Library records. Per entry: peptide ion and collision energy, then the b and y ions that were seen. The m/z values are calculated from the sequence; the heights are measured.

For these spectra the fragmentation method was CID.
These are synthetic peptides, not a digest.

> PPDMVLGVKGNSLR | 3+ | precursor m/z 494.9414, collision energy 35
175.119 0.01 = y1; 188.121 0.01 = y3++; 195.113 0.01 = b2; 245.143 0.01 = y4++; 273.653 0.01 = y5++
288.203 0.01 = y2; 310.140 0.02 = b3; 337.701 0.08 = y6++; 375.235 0.01 = y3; 387.235 0.01 = y7++
415.746 0.03 = y8++; 441.180 0.01 = b4; 469.262 0.01 = b9++; 472.288 0.03 = y9++; 489.278 0.13 = y4
521.822 0.03 = y10++; 540.249 0.04 = b5; 546.299 0.31 = y5; 554.795 0.01 = b11++; 587.342 0.09 = y11++
598.311 0.01 = b12++; 644.856 0.13 = y12++; 653.333 0.03 = b6; 654.853 0.01 = b13++; 674.394 0.08 = y6
693.382 1.00 = y13++; 710.354 0.07 = b7; 773.463 0.01 = y7; 809.423 0.12 = b8; 830.484 0.03 = y8
937.518 0.01 = b9; 943.568 0.02 = y9; 994.539 0.01 = b10; 1042.637 0.01 = y10; 1173.677 0.01 = y11
1288.704 0.01 = y12

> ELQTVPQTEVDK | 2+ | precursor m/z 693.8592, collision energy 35
243.134 0.01 = b2; 262.140 0.01 = y2; 361.208 0.01 = y3; 371.193 0.02 = b3; 408.709 0.01 = y7++
458.243 0.01 = y8++; 472.240 0.01 = b4; 490.251 0.01 = y4; 571.309 0.21 = b5; 572.796 0.06 = y10++
591.298 0.01 = y5; 629.338 0.01 = y11++; 719.357 0.01 = y6; 796.420 0.01 = b7; 816.410 1.00 = y7
897.468 0.01 = b8; 915.478 0.04 = y8; 1016.526 0.07 = y9; 1026.510 0.01 = b9; 1125.579 0.01 = b10
1144.584 0.01 = y10; 1240.606 0.01 = b11

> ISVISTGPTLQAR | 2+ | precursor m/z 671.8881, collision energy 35
201.123 0.01 = b2; 246.156 0.04 = y2; 300.192 0.15 = b3; 343.203 0.01 = y6++; 374.215 0.14 = y3
413.276 0.22 = b4; 422.238 0.01 = y8++; 465.754 0.03 = y9++; 487.299 0.04 = y4; 500.308 0.06 = b5
522.296 0.09 = y10++; 571.830 0.17 = y11++; 588.346 0.02 = y5; 601.356 0.10 = b6; 615.346 0.04 = y12++
658.377 0.10 = b7; 685.399 0.79 = y6; 742.421 0.95 = y7; 755.430 0.01 = b8; 843.468 0.50 = y8
856.477 0.02 = b9; 930.500 1.00 = y9; 969.562 0.06 = b10; 1043.584 0.24 = y10; 1097.620 0.04 = b11
1142.653 0.02 = y11; 1168.657 0.03 = b12; 1229.685 0.01 = y12

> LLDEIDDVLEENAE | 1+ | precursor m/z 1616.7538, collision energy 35
471.245 0.01 = b4; 584.329 0.03 = b5; 591.226 0.01 = y5; 699.356 0.05 = b6; 704.310 0.04 = y6
803.378 0.02 = y7; 814.383 0.08 = b7; 913.451 0.34 = b8; 918.405 0.01 = y8; 1026.535 0.17 = b9
1033.432 0.03 = y9; 1146.516 0.02 = y10; 1155.578 0.21 = b10; 1275.559 0.01 = y11; 1284.621 0.27 = b11
1390.586 0.02 = y12; 1398.663 0.23 = b12; 1469.701 1.00 = b13

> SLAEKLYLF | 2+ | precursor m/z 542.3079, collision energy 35
166.086 0.19 = y1; 201.123 0.20 = b2; 265.153 0.01 = b5++; 272.160 0.07 = b3; 279.170 0.17 = y2
321.695 0.01 = b6++; 342.210 0.01 = y5++; 401.203 0.08 = b4; 403.226 0.01 = b7++; 406.731 0.01 = y6++
442.234 0.19 = y3; 442.250 0.19 = y7++; 459.768 0.12 = b8++; 498.792 0.02 = y8++; 529.298 0.03 = b5
555.318 0.03 = y4; 642.382 0.13 = b6; 683.413 0.12 = y5; 805.445 0.33 = b7; 812.455 0.21 = y6
883.492 1.00 = y7; 918.529 0.84 = b8; 996.576 0.01 = y8

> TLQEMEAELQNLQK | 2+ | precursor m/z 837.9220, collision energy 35
275.171 0.13 = y2; 343.198 0.05 = b3; 388.255 0.16 = y3; 472.240 0.13 = b4; 472.264 0.13 = y8++
502.298 1.00 = y4; 536.785 0.01 = y9++; 602.306 0.02 = y10++; 603.281 0.17 = b5; 630.357 0.82 = y5
666.827 0.02 = y11++; 730.856 0.62 = y12++; 732.323 0.34 = b6; 743.441 0.82 = y6; 787.398 0.03 = y13++
803.360 0.35 = b7; 872.484 0.73 = y7; 932.403 0.59 = b8; 943.521 0.85 = y8; 1045.487 0.79 = b9
1072.563 0.64 = y9; 1173.546 0.63 = b10; 1203.604 0.37 = y10; 1287.589 0.19 = b11; 1332.646 0.28 = y11
1400.673 0.48 = b12; 1460.705 0.05 = y12; 1528.731 0.35 = b13

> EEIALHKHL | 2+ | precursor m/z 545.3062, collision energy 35
259.092 0.12 = b2; 267.661 0.01 = y4++; 269.161 0.33 = y2; 324.203 0.01 = y5++; 359.722 0.07 = y6++
372.177 0.10 = b3; 397.256 0.19 = y3; 411.229 0.01 = b7++; 416.264 0.25 = y7++; 443.214 0.11 = b4
479.759 1.00 = b8++; 480.785 0.39 = y8++; 534.315 0.22 = y4; 556.298 0.03 = b5; 647.399 0.17 = y5
693.357 0.12 = b6; 718.436 0.27 = y6; 821.452 0.33 = b7; 831.520 0.12 = y7; 958.510 0.05 = b8
960.562 0.01 = y8

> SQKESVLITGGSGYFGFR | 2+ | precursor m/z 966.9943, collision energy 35
322.187 0.01 = y2; 344.193 0.01 = b3; 379.209 0.03 = y3; 473.235 0.07 = b4; 474.222 0.02 = y9++
522.290 0.01 = b10++; 526.277 0.06 = y4; 560.267 0.04 = b5; 581.288 0.04 = y11++; 594.317 0.01 = b12++
659.336 0.14 = b6; 687.364 0.02 = y13++; 689.341 0.07 = y5; 704.359 0.02 = b14++; 746.362 0.13 = y6
772.420 0.21 = b7; 777.894 0.04 = b15++; 795.402 0.04 = y15++; 806.404 0.03 = b16++; 833.394 0.09 = y7
859.449 0.24 = y16++; 879.938 0.06 = b17++; 885.504 0.38 = b8; 890.416 0.18 = y8; 923.478 0.31 = y17++
947.437 0.66 = y9; 986.552 0.13 = b9; 1043.573 0.08 = b10; 1048.485 1.00 = y10; 1100.595 0.07 = b11
1161.569 0.53 = y11; 1187.627 0.07 = b12; 1244.648 0.03 = b13; 1274.653 0.61 = y12; 1373.721 0.13 = y13
1407.711 0.06 = b14; 1460.753 0.21 = y14; 1554.780 0.05 = b15; 1589.796 0.12 = y15; 1611.801 0.02 = b16
1717.891 0.03 = y16; 1758.870 0.06 = b17; 1845.949 0.01 = y17